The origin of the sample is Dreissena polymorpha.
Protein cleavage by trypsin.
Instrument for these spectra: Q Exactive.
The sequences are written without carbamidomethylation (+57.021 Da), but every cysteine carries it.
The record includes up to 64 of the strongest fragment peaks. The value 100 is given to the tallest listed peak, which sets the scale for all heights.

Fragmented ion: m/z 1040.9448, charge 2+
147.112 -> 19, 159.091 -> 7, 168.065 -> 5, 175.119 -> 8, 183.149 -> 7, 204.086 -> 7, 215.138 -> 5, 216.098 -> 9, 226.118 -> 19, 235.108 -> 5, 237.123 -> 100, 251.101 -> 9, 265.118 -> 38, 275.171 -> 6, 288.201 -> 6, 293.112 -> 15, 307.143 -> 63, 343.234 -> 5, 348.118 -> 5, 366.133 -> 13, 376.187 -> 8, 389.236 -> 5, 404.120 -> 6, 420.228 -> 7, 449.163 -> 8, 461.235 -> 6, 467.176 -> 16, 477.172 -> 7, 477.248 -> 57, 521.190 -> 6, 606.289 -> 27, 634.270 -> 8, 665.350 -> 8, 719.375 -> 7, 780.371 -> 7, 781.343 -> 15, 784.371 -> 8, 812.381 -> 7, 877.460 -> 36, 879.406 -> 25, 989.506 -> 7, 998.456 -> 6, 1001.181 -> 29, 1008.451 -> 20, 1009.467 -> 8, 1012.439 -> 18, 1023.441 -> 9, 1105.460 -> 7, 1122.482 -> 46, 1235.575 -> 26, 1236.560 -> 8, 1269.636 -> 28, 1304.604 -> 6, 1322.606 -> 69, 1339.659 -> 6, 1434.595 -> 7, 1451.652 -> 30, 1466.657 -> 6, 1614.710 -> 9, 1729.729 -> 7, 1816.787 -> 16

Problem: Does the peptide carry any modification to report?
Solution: The answer is no.

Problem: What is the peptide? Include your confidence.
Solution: TYSDYESLNECLEGICK
Reliability: firm, 99%
Runners-up: none in contention

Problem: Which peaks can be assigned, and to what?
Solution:
* 147.11 = y1
* 237.12 = a2
* 251.10 = int YS
* 265.12 = b2
* 293.11 = int YE
* 307.14 = y2
* 404.12 = int NEC
* 420.23 = y3
* 449.16 = b4-H2O
* 467.18 = b4
* 477.25 = y4
* 606.29 = y5
* 719.38 = y6
* 879.41 = y7
* 1008.45 = y8
* 1105.46 = y9-NH3
* 1122.48 = y9
* 1235.58 = y10
* 1304.60 = y11-H2O
* 1322.61 = y11
* 1451.65 = y12
* 1614.71 = y13
* 1729.73 = y14

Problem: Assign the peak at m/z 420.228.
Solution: The peak at m/z 420.228 is the ion y3, which here means the last 3 residues (ICK), charge 1+.

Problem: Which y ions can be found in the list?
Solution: y1, y2, y3, y4, y5, y6, y7, y8, y9, y10, y11, y12, y13 and y14.

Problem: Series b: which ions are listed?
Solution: b2 and b4.